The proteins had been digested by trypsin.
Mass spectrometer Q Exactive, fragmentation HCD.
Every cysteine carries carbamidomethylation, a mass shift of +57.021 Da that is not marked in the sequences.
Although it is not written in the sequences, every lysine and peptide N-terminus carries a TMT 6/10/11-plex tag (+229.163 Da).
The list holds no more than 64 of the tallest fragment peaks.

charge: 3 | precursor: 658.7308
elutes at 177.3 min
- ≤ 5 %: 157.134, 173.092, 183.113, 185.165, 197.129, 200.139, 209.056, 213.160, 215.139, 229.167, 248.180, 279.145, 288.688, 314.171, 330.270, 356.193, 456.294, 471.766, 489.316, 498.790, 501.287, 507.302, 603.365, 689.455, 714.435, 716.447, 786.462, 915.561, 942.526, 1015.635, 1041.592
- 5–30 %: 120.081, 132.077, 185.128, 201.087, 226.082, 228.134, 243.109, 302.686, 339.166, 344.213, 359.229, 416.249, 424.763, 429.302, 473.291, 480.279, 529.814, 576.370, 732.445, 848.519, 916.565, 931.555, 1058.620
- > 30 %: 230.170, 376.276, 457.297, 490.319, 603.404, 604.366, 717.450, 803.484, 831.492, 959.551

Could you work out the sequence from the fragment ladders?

A neutral mass of 1973.171 Da follows from the precursor at m/z 658.7308 with charge 3+.

The y series is read from the C-terminus and starts from water plus a proton (19.018):
y1 376.276: +357.258 = K(+229.16)
y2 490.319: +114.043 = N
y3 603.404: +113.085 = L/I
y4 732.445: +129.041 = E
y5 803.484: +71.039 = A
y6 916.565: +113.081 = L/I
y7 1015.635: +99.070 = V
Step from the last y ion to MH+: 958.54 = an unread stretch

b series, N-terminal residue first, counted from a proton (1.007):
b1 344.213: +343.206 = N with the terminal +229.16
b2 457.297: +113.084 = L/I
b3 604.366: +147.069 = F
b4 717.450: +113.084 = L/I
b5 831.492: +114.042 = N
b6 959.551: +128.059 = Q
b7 1058.620: +99.069 = V

The sequence assigned to this spectrum is NIFLNQVLAEINK, and its computed mass is 1973.172 Da. These steps cannot tell L from I.

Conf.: 99%
Matched peaks: imm F = 120.081, int. LA-CO = 157.134, int. AE-CO = 173.092, int. LA = 185.128, int. VL-CO = 185.165, int. LN-CO = 200.139, int. AE = 201.087, int. VL = 213.160, int. LN = 228.134, tag ion = 230.170, int. NQ = 243.109, int. LAE = 314.171, b1 = 344.213, int. LNQ = 356.193, y1 = 376.276, a2 = 429.302, b2 = 457.297, y2-NH3 = 473.291, y2 = 490.319, a3 = 576.370, y3 = 603.404, b3 = 604.366, a4 = 689.455, y4-H2O = 714.435, b4 = 717.450, y4 = 732.445, y5-NH3 = 786.462, y5 = 803.484, b5 = 831.492, y6 = 916.565, a6 = 931.555, b6-NH3 = 942.526, b6 = 959.551, y7 = 1015.635, b7-NH3 = 1041.592, b7 = 1058.620